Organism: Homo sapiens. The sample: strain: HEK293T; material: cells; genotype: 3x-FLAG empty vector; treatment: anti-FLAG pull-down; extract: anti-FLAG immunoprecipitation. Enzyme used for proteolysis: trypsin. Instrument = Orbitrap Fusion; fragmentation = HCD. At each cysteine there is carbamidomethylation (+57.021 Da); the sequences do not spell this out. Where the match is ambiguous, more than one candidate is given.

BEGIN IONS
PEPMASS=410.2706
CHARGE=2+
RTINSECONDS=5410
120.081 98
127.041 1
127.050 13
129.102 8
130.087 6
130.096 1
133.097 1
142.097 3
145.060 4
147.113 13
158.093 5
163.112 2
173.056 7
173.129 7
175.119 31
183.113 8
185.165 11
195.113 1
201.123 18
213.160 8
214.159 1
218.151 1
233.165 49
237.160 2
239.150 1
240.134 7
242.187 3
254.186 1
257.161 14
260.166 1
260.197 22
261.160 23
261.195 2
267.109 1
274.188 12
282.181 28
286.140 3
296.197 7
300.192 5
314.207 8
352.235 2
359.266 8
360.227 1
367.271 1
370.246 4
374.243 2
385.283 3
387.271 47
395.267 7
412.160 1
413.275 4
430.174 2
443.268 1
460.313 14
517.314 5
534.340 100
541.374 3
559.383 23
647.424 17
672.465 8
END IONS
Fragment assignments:
120.081 → Imm-F
129.102 → y1-H2O
130.087 → y1-NH3
147.113 → y1
233.165 → a2
242.187 → y2-H2O
260.197 → y2
261.160 → b2
282.181 → int(VTV-H2O)
296.197 → int(LVT-H2O)
300.192 → int(VTV)
314.207 → int(LVT)
359.266 → y3
360.227 → b3
413.275 → int(LVTV)
443.268 → b4-H2O
460.313 → y4
541.374 → y5-H2O
559.383 → y5
672.465 → y6
Peptide: FLVTVIK
Certainty: 0.99
Other contenders: nothing close
Formula: C41H70N8O9; Calculated mass: 818.5266 Da; Share of listed intensity explained: 48%; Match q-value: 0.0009; From protein: Exportin-1 (XPO1, O14980); Residues: 516-522; Neutral mass: 818.527 Da; Residues the ladder does not order: none